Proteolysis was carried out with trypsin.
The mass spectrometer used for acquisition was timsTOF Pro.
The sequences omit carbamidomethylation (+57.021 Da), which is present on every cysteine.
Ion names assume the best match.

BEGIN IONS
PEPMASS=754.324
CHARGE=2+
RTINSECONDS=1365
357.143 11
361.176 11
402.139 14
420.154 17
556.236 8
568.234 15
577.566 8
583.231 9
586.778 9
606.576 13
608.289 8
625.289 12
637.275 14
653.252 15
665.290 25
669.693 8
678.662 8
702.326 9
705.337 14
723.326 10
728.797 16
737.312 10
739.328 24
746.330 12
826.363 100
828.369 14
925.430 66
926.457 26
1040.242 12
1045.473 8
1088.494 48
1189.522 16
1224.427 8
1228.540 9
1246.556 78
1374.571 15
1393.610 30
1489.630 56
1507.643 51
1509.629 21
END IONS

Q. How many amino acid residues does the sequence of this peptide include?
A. It has 13 residues.

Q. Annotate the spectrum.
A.
y3	361.176
y5	625.289
y6	739.328
y7	826.363
y8	925.430
y9	1088.494
y10	1189.522
y11	1246.556
y12	1393.610
b4	420.154
y11-18	1228.540
b4-18	402.139
precursor	1507.643

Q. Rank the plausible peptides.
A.
- NM[+15.9949]GTYVSNTYEGR (99%)

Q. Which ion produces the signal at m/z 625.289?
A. That's y5 at m/z 625.289, in other words the last 5 residues (TYEGR), charge 1+.